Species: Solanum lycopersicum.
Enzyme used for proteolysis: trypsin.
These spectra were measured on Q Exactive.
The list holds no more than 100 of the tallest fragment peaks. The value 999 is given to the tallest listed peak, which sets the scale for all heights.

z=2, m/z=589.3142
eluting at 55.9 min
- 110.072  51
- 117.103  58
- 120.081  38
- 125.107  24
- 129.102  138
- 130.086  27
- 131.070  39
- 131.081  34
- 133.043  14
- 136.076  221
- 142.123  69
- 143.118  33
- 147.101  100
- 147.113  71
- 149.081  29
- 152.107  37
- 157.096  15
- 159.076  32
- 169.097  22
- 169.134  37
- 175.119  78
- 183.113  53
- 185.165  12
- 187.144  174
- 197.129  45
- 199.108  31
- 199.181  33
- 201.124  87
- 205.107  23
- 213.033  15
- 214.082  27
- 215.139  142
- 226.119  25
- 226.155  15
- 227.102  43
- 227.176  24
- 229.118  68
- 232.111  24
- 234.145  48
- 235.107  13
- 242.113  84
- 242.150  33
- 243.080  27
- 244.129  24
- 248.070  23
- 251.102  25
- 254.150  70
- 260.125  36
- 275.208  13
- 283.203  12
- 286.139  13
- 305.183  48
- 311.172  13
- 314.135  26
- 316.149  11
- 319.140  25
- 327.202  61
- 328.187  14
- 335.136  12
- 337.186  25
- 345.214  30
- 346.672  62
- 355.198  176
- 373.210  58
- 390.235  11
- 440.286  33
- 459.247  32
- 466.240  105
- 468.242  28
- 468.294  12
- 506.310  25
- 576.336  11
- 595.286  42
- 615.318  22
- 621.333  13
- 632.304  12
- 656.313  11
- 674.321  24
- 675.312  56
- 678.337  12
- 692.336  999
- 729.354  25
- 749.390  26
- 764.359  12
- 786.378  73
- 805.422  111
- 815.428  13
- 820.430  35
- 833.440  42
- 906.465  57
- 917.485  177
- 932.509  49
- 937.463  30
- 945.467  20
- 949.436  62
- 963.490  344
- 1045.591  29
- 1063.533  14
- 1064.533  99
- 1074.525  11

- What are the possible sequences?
  LTGTIPESFGR (confidence 99%)

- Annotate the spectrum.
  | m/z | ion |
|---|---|
| 175.119 | y(1) |
| 466.240 | y(4) |
| 595.286 | y(5) |
| 692.336 | y(6) |
| 346.672 | y(6)(2+) |
| 805.422 | y(7) |
| 906.465 | y(8) |
| 963.490 | y(9) |
| 1064.533 | y(10) |
| 215.139 | b(2) |
| 373.210 | b(4) |
| 674.321 | y(6)-H2O |
| 675.312 | y(6)-NH3 |
| 197.129 | b(2)-H2O |
| 254.150 | b(3)-H2O |
| 355.198 | b(4)-H2O |
| 187.144 | a(2) |
| 345.214 | a(4) |
| 131.081 | TG-CO internal |
| 159.076 | TG internal |
| 199.108 | PE-CO internal |
| 227.102 | PE internal |
| 235.107 | SF internal |
| 242.113 | TGT-H2O internal |
| 260.125 | TGT internal |
| 314.135 | PES internal |
| 120.081 | immonium F |
Likely interfering peptide: LDYGNFYASK, 2+, precursor 589.28. Ions: y(1) 147.113, b(2) 229.118, y(2) 234.145, y(3) 305.183, y(4) 468.242, y(5) 615.318, y(6) 729.354, y(7) 786.378, y(8) 949.436